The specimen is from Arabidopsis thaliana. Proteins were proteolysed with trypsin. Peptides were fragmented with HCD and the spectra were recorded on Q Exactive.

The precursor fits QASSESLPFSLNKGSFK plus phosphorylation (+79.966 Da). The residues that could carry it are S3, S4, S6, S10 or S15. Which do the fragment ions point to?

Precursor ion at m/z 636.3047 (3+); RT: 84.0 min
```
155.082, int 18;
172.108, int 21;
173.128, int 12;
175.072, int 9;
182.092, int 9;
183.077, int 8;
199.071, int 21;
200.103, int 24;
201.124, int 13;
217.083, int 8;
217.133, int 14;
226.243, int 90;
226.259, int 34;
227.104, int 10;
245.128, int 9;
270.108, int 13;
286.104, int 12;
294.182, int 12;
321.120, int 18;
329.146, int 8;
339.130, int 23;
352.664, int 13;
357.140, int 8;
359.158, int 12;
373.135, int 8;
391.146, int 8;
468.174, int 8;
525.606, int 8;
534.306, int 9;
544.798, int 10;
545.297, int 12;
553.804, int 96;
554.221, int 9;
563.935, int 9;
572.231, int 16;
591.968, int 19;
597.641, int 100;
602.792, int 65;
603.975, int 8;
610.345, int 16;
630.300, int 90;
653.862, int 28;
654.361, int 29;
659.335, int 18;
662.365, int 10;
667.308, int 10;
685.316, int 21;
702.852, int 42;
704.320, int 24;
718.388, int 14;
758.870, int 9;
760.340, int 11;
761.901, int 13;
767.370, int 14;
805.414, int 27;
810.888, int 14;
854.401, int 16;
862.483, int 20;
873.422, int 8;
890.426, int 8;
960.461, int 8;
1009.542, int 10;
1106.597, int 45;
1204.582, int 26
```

What is seen for y6 at 760.340 and y7 at 873.422 fits S15 and does not fit S10. A modification at S15 accounts for y10++ at 602.792, y11++ at 659.335 and y10 at 1204.582, whereas one at S6 does not. A modification at S15 accounts for y10++ at 602.792, y12++ at 702.852 and y10 at 1204.582, whereas one at S4 does not. The site is S15: QASSESLPFSLNKGS[Phospho]FK.

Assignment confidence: very strong
Explained peaks: 172.108 a2 | 173.128 internal-SL-CO | 175.072 internal-SS | 182.092 b2-H2O | 183.077 b2-NH3 | 199.071 internal-SE-H2O | 200.103 b2 | 201.124 internal-SL | 217.083 internal-SE | 217.133 internal-PF-CO | 245.128 internal-PF | 270.108 b3-NH3 | 294.182 y2 | 357.140 b4-NH3 | 391.146 internal-SSES | 553.804 y10-H3PO4++ | 572.231 b6-H2O | 602.792 y10++ | 610.345 y11-H3PO4++ | 630.300 parent-H2O+++ | 653.862 y12-H3PO4++ | 654.361 y12-H3PO4++ isotope | 659.335 y11++ | 662.365 y6-H3PO4 | 685.316 b7-H2O | 702.852 y12++ | 718.388 y13-H3PO4++ | 760.340 y6 | 761.901 y14-H3PO4++ | 767.370 y13++ | 805.414 y15-H3PO4++ | 810.888 y14++ | 854.401 y15++ | 862.483 y8-H3PO4 | 873.422 y7 | 960.461 y8 | 1009.542 y9-H3PO4 | 1106.597 y10-H3PO4 | 1204.582 y10